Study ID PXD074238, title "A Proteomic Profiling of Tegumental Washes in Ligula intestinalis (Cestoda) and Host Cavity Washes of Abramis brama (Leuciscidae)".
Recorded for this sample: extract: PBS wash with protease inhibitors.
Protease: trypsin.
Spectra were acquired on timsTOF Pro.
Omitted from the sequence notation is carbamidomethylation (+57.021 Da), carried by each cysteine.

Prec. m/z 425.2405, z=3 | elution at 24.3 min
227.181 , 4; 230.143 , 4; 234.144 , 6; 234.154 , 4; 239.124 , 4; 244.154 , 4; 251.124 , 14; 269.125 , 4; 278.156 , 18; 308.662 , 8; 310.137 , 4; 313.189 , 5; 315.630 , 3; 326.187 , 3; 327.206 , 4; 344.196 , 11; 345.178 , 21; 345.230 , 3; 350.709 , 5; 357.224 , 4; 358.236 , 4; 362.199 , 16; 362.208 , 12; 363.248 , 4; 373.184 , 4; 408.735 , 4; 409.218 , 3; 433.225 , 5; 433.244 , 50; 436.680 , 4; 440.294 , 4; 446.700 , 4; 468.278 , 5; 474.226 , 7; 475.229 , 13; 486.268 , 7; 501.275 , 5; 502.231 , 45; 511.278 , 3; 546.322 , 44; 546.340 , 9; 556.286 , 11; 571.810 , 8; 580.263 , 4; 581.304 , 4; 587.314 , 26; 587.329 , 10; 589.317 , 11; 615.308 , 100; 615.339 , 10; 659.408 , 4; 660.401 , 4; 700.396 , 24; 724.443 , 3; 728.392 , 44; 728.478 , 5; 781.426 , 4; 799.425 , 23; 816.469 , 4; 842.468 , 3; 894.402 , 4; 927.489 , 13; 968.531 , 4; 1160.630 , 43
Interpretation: LSREEILAQSK (0.99)
Molecular formula: C54H96N16O19
Matched intensity: 55%
Observed mass: 1272.700 Da
Annotation: 234.144 [y2]; 313.189 [internal-LAQ]; 344.196 [y3-18]; 345.178 [y3-17]; 357.224 [b3]; 362.208 [y3]; 373.184 [internal-SRE]; 433.244 [y4]; 486.268 [b4]; 546.322 [y5]; 571.810 [y10-18^2]; 587.314 [a5]; 615.308 [b5]; 659.408 [y6]; 700.396 [a6]; 728.392 [b6]; 1160.630 [y10]